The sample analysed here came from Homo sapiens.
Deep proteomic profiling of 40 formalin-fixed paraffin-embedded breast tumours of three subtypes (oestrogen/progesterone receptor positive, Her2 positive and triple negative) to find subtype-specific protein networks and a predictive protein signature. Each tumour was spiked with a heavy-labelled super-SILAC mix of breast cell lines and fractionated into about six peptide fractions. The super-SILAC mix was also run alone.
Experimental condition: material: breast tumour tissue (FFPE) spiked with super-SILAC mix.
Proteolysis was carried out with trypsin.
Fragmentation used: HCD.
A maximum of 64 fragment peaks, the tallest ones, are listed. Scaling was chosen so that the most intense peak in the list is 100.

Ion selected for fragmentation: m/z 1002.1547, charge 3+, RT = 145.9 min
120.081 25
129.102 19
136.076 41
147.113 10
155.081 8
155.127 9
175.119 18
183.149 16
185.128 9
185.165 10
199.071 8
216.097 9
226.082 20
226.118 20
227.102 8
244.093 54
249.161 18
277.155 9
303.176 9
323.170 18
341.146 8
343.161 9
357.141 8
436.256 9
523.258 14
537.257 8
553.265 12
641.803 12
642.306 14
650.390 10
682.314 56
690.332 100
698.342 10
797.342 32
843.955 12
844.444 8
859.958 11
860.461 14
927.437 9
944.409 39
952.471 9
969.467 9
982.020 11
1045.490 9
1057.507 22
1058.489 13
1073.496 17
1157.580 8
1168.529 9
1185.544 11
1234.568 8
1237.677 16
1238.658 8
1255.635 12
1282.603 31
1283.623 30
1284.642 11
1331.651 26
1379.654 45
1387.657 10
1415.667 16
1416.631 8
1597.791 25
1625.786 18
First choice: ENVPENSRPATGYPLPPQIFN(deam)ESQYR
Confidence in the match: 90%
Not ruled out: nothing close
Modifications: deamidation on N21 | Formula: C133H198N36O44 | Cleavages seen: 11 of 25 | Source protein: Adapter SH3BGRL (SH3BGRL, O75368) | Species: Homo sapiens | Precursor neutral mass: 3003.442 Da | Residues the ladder does not order: E1-N2, P4-Y13, P14-L15, Q18-I19, S23-Y25
Fragment annotation: y11(2+) at 690.332, y5 at 682.314, b2 at 244.093, y11 at 1379.654, immonium Y at 136.076, y7 at 944.409, y6 at 797.342, y10 at 1282.603, y23(2+) at 1331.651, a15 at 1597.791, immonium F at 120.081, internal-PQ at 226.118, b2-H2O at 226.082, b15 at 1625.786, y1 at 175.119, internal-PPQ at 323.170, b13 at 1415.667, y10(2+) iso1 at 642.306, y10(2+) at 641.803, y4 at 553.265, y9 at 1185.544, a13 at 1387.657, a2 at 216.097, b3 at 343.161, internal-LPPQ at 436.256, y9-NH3 at 1168.529, internal-PEN at 341.146, internal-PE at 227.102, b12-H2O at 1234.568